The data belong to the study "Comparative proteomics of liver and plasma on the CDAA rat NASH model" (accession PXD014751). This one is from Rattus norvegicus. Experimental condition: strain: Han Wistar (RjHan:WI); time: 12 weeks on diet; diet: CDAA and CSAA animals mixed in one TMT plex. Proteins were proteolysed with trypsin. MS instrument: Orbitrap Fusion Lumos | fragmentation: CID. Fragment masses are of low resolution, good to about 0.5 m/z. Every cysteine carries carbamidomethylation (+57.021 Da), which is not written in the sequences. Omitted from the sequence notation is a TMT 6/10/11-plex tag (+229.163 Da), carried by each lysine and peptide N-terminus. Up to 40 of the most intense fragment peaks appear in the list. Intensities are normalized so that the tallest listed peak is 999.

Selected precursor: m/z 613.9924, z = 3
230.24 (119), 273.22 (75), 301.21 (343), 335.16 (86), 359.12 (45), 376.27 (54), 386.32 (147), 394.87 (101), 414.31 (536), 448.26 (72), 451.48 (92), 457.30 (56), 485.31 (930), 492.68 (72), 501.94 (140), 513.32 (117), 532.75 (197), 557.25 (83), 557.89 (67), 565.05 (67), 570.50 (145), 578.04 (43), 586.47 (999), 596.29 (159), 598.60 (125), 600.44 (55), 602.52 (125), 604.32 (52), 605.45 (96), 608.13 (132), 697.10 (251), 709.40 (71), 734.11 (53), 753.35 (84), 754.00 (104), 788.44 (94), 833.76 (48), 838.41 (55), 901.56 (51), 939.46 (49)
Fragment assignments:
  586.47 b3-H2O
  697.10 b10(2+)
  501.94 b7(2+)
  608.13 precursor-H2O(3+)
  394.87 b5(2+)
  788.44 b5
  451.48 b6(2+)
  335.16 y2
  753.35 b11(2+)
  557.25 b8-H2O(2+)
  448.26 y3
  709.40 y5
  838.41 y6
  604.32 b3
  901.56 b6
  939.46 y7
  833.76 b12(2+)
Candidate: NM(ox)IIALTENFLCR
Est. probability: 0.99
PTMs: oxidation on M2 | Intensity explained: 40% | Source protein: UDP-glucuronosyltransferase 1A1 (Ugt1a1, Q64550) | Protein's organism: Rattus norvegicus | Precursor neutral mass: 1838.955 Da | Order taken from the database: N1-I3, I4-A5, N9-F10